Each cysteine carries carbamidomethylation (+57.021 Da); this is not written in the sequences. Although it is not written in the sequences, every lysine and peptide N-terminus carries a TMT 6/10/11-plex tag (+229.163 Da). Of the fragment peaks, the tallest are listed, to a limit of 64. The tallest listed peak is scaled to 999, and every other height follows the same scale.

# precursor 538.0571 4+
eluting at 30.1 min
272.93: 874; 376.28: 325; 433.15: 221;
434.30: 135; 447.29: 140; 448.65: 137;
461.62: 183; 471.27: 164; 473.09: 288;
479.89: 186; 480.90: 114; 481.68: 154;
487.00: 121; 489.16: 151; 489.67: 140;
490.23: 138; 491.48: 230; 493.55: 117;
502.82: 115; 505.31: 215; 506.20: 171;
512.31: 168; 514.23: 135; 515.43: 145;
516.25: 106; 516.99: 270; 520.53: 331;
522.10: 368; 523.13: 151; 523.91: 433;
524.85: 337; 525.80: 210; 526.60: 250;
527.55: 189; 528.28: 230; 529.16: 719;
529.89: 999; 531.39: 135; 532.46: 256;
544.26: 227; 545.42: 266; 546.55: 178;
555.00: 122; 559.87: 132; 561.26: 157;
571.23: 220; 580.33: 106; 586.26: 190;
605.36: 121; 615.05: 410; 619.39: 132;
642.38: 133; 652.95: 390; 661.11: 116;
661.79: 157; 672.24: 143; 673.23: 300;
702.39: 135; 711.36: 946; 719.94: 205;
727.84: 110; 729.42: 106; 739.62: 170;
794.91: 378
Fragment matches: 272.93 is y3 2+; 376.28 is y1; 447.29 is y2; 522.10 is y8 2+; 544.26 is y3; 615.05 is y10 2+; 672.24 is y4 or y11 2+; 711.36 is b11 2+ or y5-H2O; 729.42 is y5; 739.62 is b12 2+
Putative peptide: IAYTQDGETLVGQPAK (0.99)
Theoretical neutral mass: 2148.1832 Da; Explained intensity: 24%; Cleavages seen: 7 of 15; Protein match: Chaperone protein DnaK (dnaK, P0A6Z0); Location: 40-55; Protein's organism: Escherichia coli; Measured neutral mass: 2148.199 Da

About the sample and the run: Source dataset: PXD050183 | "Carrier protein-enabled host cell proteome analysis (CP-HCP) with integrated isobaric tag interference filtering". Material from Escherichia coli was analysed. Sample details: strain: DH5-alpha; material: cell lysate digest; medium: LB broth. Peptides were generated by digestion with trypsin. The instrument in this experiment was Orbitrap Fusion; ions were fragmented by CID. Fragment masses are of low resolution, good to about 0.5 m/z.